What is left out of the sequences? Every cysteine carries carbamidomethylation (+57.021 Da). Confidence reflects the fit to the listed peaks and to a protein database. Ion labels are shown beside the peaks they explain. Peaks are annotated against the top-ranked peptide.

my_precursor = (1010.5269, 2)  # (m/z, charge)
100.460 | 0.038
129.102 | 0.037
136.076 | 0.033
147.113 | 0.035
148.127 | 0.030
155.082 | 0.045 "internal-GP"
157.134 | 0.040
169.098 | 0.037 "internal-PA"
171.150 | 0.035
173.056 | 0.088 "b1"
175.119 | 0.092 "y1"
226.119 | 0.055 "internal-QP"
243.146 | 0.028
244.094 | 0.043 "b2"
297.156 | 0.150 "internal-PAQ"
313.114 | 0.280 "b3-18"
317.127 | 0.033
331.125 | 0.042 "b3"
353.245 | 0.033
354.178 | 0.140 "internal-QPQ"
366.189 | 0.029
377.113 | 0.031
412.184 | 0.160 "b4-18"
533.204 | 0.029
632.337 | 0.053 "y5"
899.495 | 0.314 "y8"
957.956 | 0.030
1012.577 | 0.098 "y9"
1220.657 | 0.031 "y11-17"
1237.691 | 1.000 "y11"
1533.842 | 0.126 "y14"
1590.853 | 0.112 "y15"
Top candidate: [+43.0058]-EASVGPAQPQLPAVLQESR
Confidence in the match: highly likely
Modifications: carbamylation on the N-terminus | Molecular formula: C86H142N26O30 | Explained intensity: 86% | Backbone bonds with an ion: 10 of 18 | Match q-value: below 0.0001 | Protein match: 2-oxoglutarate dehydrogenase-like, mitochondrial (Ogdhl, E9Q7L0)

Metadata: In terms of species, the sample is from Mus musculus. Sample details: strain: NIH3T3; material: cell lysate; extract: biotinylated 20(S)-hydroxycholesterol probe pulldown. The protease here was trypsin. The experiment used HCD for fragmentation.